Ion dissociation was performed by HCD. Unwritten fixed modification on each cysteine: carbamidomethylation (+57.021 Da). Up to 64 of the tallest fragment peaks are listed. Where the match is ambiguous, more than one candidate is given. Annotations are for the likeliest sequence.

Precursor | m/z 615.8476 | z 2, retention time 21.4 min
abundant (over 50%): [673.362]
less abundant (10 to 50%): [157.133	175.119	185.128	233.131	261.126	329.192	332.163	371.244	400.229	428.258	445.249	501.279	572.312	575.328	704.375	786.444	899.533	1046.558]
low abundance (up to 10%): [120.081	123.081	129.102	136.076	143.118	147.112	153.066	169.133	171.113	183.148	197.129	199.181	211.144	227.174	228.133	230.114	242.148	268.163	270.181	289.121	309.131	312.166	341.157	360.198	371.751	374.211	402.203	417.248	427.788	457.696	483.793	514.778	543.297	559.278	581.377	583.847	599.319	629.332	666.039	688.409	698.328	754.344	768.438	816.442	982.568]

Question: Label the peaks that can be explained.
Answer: 175.119: y_1 +R | 329.192: y_3 +PG | 400.229: y_4 +A | 501.279: y_5 +T | 572.312: y_6 +A | 673.362: y_7 +T | 786.444: y_8 +L | 899.533: y_9 +L | 1046.558: y_10 +M[Oxidation] | 185.128: b_2 +AI | 332.163: b_3 +M[Oxidation] | 445.249: b_4 +L | 312.166: y_3-NH3 | 768.438: y_8-H2O | 982.568: y_10-CH4SO | 514.778: y_10-H2O++ | 268.163: b_3-CH4SO | 157.133: a_2 | 583.847: precursor-CH4SO++ | 199.181: LL-CO internal | 227.174: LL internal | 233.131: IM[Oxidation]-CO internal | 261.126: IM[Oxidation] internal | 374.211: IM[Oxidation]L internal

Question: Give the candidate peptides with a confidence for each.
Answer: AIM[Oxidation]LLTATAPGR - 99%

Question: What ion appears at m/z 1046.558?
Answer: The identity of the m/z 1046.558 peak is y_10: the last 10 residues (MLLTATAPGR), charge 1+.

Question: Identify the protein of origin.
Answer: Protein HGH1 homolog (HGH1, Q9BTY7), residues 292 to 303.

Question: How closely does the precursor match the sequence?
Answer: We calculate m/z 615.8474, so the error is +0.4 ppm.